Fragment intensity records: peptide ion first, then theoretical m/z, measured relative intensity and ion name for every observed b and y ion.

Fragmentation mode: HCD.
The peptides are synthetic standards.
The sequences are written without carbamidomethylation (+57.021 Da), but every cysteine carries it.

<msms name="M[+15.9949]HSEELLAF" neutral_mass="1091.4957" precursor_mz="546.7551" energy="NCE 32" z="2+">
<mz_values>166.0863 237.1234 285.1016 315.6130 372.1336 428.6971 501.1762 630.2188 743.3029 856.3869 927.4241</mz_values>
<intensity_values>729 360 160 20 50 30 60 440 999 360 100</intensity_values>
<ion>"y1" "y2" "b2" "b5²⁺" "b3" "b7²⁺" "b4" "b5" "b6" "b7" "b8"</ion>
</msms>

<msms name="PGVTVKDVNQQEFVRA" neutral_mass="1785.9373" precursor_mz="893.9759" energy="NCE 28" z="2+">
<mz_values>155.0815 246.1561 254.1499 345.2245 355.1976 454.2660 492.2929 582.3610 621.3355 648.3331 667.3466 697.3879 716.8808 721.8674 749.3940 767.4046 771.4016 796.4564 816.9388 845.4496 849.4521 877.4526 910.4993 991.4955 1038.5579 1090.5640 1166.6165 1205.5909 1295.6591 1333.6859 1432.7543 1442.7274 1533.8020 1541.7958</mz_values>
<intensity_values>250 180 450 80 480 470 250 390 130 40 240 240 160 30 180 569 10 250 180 310 260 190 110 509 80 440 50 999 80 919 260 20 160 50</intensity_values>
<ion>"b2" "y2" "b3" "y3" "b4" "b5" "y4" "b6" "y5" "b12²⁺" "y11²⁺" "b7" "y12²⁺" "b13²⁺" "y6" "y13²⁺" "b14²⁺" "b8" "y14²⁺" "y15²⁺" "b15²⁺" "y7" "b9" "y8" "b10" "y9" "b11" "y10" "b12" "y11" "y12" "b13" "y13" "b14"</ion>
</msms>

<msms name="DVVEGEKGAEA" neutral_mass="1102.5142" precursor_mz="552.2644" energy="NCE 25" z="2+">
<mz_values>215.1026 219.0975 314.1711 347.1561 443.2137 445.2167 475.2511 500.2351 507.7405 604.2937 629.2777 661.3151 790.3577 814.3941 885.4312 889.4261 1014.4738</mz_values>
<intensity_values>999 50 420 10 170 619 70 20 80 50 30 749 799 20 140 589 70</intensity_values>
<ion>"b2" "y2" "b3" "y4" "b4" "y9²⁺" "y5" "b5" "b10²⁺" "y6" "b6" "y7" "y8" "b8" "b9" "y9" "b10"</ion>
</msms>

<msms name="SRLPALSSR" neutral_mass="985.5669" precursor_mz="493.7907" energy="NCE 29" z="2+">
<mz_values>175.1190 244.1404 262.1510 315.6821 349.1830 357.2245 372.2242 450.2747 462.2671 525.3143 533.3042 630.3569 638.3984 725.4304 743.4410 812.4625</mz_values>
<intensity_values>360 340 40 240 50 160 110 40 60 140 60 999 220 170 719 220</intensity_values>
<ion>"y1" "b2" "y2" "y6²⁺" "y3" "b3" "y7²⁺" "y8²⁺" "y4" "b5" "y5" "y6" "b6" "b7" "y7" "b8"</ion>
</msms>

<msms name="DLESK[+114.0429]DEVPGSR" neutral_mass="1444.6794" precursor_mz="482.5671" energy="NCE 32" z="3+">
<mz_values>175.1190 208.6162 229.1183 262.1510 319.1725 358.1609 416.2252 445.1929 515.2936 644.3362 687.3308 759.3632 802.3577 931.4003</mz_values>
<intensity_values>50 260 100 10 150 40 999 20 60 30 10 70 30 60</intensity_values>
<ion>"y1" "y4²⁺" "b2" "y2" "y3" "b3" "y4" "b4" "y5" "y6" "b5" "y7" "b6" "b7"</ion>
</msms>

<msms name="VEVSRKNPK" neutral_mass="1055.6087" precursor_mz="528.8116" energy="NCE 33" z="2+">
<mz_values>147.1128 229.1183 244.1656 358.2085 365.2219 407.2325 414.7561 455.7589 479.2774 699.4148 729.4366 813.4577 828.5050 957.5476</mz_values>
<intensity_values>222 644 932 89 44 111 666 44 488 266 333 999 821 333</intensity_values>
<ion>"y1" "b2" "y2" "y3" "y6²⁺" "b7²⁺" "y7²⁺" "b8²⁺" "y8²⁺" "b6" "y6" "b7" "y7" "y8"</ion>
</msms>

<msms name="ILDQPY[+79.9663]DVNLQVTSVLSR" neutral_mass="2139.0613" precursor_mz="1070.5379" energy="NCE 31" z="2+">
<mz_values>175.1190 227.1754 262.1510 342.2024 375.2350 470.2609 474.3035 561.3355 662.3832 761.4516 835.9111 889.5101 925.3703 1002.5942 1024.4387 1116.6372 1215.7056 1251.5657 1330.7325 1573.7622 1670.8149</mz_values>
<intensity_values>110 400 200 200 290 100 100 240 589 470 999 569 40 320 20 579 220 30 160 90 350</intensity_values>
<ion>"y1" "b2" "y2" "b3" "y3" "b4" "y4" "y5" "y6" "y7" "y14²⁺" "y8" "b7" "y9" "b8" "y10" "y11" "b10" "y12" "y13" "y14"</ion>
</msms>

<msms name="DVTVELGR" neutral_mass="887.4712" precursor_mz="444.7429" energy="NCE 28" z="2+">
<mz_values>175.1190 215.1026 232.1404 287.1714 316.1503 337.6952 345.2245 474.2671 573.3355 674.3832</mz_values>
<intensity_values>20 280 50 20 100 40 150 569 330 999</intensity_values>
<ion>"y1" "b2" "y2" "y5²⁺" "b3" "y6²⁺" "y3" "y4" "y5" "y6"</ion>
</msms>

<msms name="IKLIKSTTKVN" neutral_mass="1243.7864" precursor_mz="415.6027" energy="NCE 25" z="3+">
<mz_values>133.0608 232.1292 242.1863 298.7283 325.1794 342.2444 355.2704 360.2242 389.2269 445.7689 461.2718 468.3544 502.3109 507.3395 556.8737 562.3195 566.3585 596.4494 649.3515 777.4465 890.5306</mz_values>
<intensity_values>100 50 170 40 20 30 100 30 260 130 100 40 999 10 30 80 769 30 180 90 20</intensity_values>
<ion>"y1" "y2" "b2" "b5²⁺" "y6²⁺" "b6²⁺" "b3" "y3" "y7²⁺" "y8²⁺" "y4" "b4" "y9²⁺" "b9²⁺" "b10²⁺" "y5" "y10²⁺" "b5" "y6" "y7" "y8"</ion>
</msms>

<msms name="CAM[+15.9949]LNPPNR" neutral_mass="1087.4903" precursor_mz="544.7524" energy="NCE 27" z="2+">
<mz_values>175.1190 232.0750 289.1619 379.1104 386.2146 429.2185 464.7371 483.2674 492.1945 597.3104 606.2374 703.2902 710.3944 857.4298 928.4669</mz_values>
<intensity_values>90 130 10 300 60 30 20 999 90 280 180 10 200 200 30</intensity_values>
<ion>"y1" "b2" "y2" "b3" "y3" "y7²⁺" "y8²⁺" "y4" "b4" "y5" "b5" "b6" "y6" "y7" "y8"</ion>
</msms>

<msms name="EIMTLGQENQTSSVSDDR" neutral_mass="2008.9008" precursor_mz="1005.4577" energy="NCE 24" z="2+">
<mz_values>243.1339 290.1459 475.2221 492.2049 678.3053 765.3373 768.3502 818.8741 866.3850 884.3943 1108.4866 1237.5292 1422.6091 1636.7408</mz_values>
<intensity_values>139 151 221 256 221 174 256 290 314 325 279 186 999 232</intensity_values>
<ion>"b2" "y2" "b4" "y4" "y6" "y7" "y14²⁺" "y15²⁺" "y8" "y16²⁺" "y10" "y11" "y13" "y15"</ion>
</msms>

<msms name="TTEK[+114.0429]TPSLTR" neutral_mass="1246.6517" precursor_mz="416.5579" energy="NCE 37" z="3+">
<mz_values>175.1190 203.1026 276.1666 287.1714 389.2507 476.2827 573.3355 674.3832 916.5211</mz_values>
<intensity_values>170 160 140 120 210 559 999 190 10</intensity_values>
<ion>"y1" "b2" "y2" "y5²⁺" "y3" "y4" "y5" "y6" "y7"</ion>
</msms>